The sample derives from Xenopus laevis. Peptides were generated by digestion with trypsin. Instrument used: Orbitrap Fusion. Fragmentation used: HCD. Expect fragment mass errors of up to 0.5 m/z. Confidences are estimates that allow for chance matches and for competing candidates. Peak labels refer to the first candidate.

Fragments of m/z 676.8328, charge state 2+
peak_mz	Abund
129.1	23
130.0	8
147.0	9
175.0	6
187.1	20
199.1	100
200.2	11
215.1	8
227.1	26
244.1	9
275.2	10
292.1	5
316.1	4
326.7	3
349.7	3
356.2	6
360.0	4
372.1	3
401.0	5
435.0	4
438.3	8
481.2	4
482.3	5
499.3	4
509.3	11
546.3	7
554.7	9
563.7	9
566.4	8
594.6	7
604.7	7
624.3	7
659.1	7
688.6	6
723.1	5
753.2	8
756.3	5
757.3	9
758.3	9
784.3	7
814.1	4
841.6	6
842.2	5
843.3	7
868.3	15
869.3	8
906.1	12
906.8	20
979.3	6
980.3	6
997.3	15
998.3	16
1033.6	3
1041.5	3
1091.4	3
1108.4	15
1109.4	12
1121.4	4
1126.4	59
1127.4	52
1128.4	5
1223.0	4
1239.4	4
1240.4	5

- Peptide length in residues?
  Its length is 11 residues.

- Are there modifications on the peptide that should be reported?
  Negative.

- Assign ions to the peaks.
    147.0 y1
  275.2 y2
  438.3 y3
  509.3 y4
  624.3 y5
  753.2 y6
  868.3 y7
  997.3 y8
  499.3 y8 2+
  1126.4 y9
  563.7 y9 2+
  1239.4 y10
  227.1 b2
  356.2 b3
  979.3 y8-H2O
  980.3 y8-NH3
  1108.4 y9-H2O
  554.7 y9-H2O 2+
  199.1 a2
  869.3 y7 iso1
  1109.4 y9-H2O iso1
  1127.4 y9 iso1

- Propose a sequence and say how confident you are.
  LIEEDEDAYKK
Confidence: 99%

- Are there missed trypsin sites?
  Number missed: 1, directly after K10.